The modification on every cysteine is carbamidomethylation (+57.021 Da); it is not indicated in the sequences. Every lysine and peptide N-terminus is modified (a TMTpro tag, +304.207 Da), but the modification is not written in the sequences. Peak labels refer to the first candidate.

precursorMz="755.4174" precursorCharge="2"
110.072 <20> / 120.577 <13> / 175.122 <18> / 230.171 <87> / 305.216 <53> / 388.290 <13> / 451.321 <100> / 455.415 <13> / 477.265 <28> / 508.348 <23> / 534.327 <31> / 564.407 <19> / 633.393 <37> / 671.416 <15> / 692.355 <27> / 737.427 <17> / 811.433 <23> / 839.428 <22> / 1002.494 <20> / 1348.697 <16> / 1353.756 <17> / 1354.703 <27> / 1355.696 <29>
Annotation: {"451.321": "y1 +K", "508.348": "y2 +G", "671.416": "y3 +Y", "477.265": "b2 +GD", "692.355": "b4 +TN", "839.428": "b5 +F", "1002.494": "b6 +Y", "811.433": "a5", "305.216": "whole tag"}
Interpretation: GDTNFYGK, probability 0.99
Molecular formula: C56[13C]14H106N12[15N]4O20
Mass error: +5.4 ppm
Bond coverage: 5 of 7
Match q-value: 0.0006
Taxon: Mus musculus
Observed mass: 1508.820 Da
Order not fixed by the main ion series: G1-D2, T3-N4

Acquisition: Biological source: Mus musculus. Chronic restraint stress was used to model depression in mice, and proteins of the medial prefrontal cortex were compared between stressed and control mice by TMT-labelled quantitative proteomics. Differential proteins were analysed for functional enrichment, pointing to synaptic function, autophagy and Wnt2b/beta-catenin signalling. The sample: material: medial prefrontal cortex. Peptides were produced with trypsin as the protease. Measured on Orbitrap Fusion Lumos.